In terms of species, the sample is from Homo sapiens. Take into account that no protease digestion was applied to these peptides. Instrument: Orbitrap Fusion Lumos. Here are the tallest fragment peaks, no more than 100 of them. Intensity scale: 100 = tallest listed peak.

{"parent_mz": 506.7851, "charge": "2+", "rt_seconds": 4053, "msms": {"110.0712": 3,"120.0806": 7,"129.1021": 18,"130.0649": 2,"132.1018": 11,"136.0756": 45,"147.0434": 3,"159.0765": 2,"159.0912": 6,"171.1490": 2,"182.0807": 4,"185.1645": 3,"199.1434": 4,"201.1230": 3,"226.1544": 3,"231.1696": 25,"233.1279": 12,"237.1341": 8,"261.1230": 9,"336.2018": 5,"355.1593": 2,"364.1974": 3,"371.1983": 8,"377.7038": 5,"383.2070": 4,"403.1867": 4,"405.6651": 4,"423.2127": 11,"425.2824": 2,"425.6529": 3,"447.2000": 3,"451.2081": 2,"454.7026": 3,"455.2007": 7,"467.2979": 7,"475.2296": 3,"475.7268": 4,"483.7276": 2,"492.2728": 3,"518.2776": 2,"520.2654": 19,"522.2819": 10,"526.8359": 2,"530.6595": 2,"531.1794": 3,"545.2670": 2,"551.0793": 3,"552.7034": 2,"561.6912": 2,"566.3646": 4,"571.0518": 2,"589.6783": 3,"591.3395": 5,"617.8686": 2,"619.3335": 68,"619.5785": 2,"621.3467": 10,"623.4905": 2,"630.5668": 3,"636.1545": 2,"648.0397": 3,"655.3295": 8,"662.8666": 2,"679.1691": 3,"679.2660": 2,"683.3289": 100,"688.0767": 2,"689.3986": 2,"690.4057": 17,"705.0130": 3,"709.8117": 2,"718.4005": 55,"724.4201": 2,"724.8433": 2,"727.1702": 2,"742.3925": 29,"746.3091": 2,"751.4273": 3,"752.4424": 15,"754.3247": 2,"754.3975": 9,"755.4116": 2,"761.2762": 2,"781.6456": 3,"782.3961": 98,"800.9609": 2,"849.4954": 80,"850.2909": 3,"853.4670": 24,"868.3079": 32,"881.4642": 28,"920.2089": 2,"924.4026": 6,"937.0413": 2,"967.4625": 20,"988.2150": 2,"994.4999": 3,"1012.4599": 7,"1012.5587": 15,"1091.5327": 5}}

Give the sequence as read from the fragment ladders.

With m/z 506.7851 and charge 2+, the precursor has a neutral mass of 1011.556 Da.

y series read C-terminus first; origin at water plus a proton (19.018):
y1 132.1018: +113.0840 = L/I
y2 231.1696: +99.0678 = V
y4 467.2979: +236.1283 = perhaps H + V (order unknown)
y5 566.3646: +99.0667 = V
y6 752.4424: +186.0778 = W
y7 849.4954: +97.0530 = P
From the final y ion to the full peptide (MH+): 163.07 = Y

The b ions, taken from the N-terminus, build up from a proton (1.007):
b2 261.1230: +260.1157 = perhaps L/I + M(+15.99), or P + Y (order unknown)
b3 447.2000: +186.0770 = W
b5 683.3289: +236.1289 = perhaps H + V (order unknown)
b6 782.3961: +99.0672 = V
b7 881.4642: +99.0681 = V
The last b ion falls 113.09 short of MH+ minus water, which corresponds to L/I

Between the cleavages of b 683.3289 and y 467.2979, by the precursor mass: 137.06 = H

The spectrum is assigned to YPWVHVVI, calculated mass 1011.554 Da. The mass differences alone cannot distinguish L from I.

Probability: 0.99
Ions assigned: 683.33 b5, 782.40 b6, 849.50 y7, 619.33 int. PWVHV, 718.40 int. PWVHVV, 136.08 imm Y, 881.46 b7, 231.17 y2, 853.47 a7, 520.27 int. PWVH, 1012.56 precursor, 752.44 y6, 233.13 a2, 423.21 int. WVH, 132.10 y1, 522.28 int. WVHV, 754.40 a6, 261.12 b2, 655.33 a5, 237.13 int. VH, 467.30 y4, 159.09 imm W, 336.20 int. VHV, 383.21 int. PWV, 566.36 y5, 199.14 int. VV, 447.20 b3, 110.07 imm H, 171.15 int. VV-CO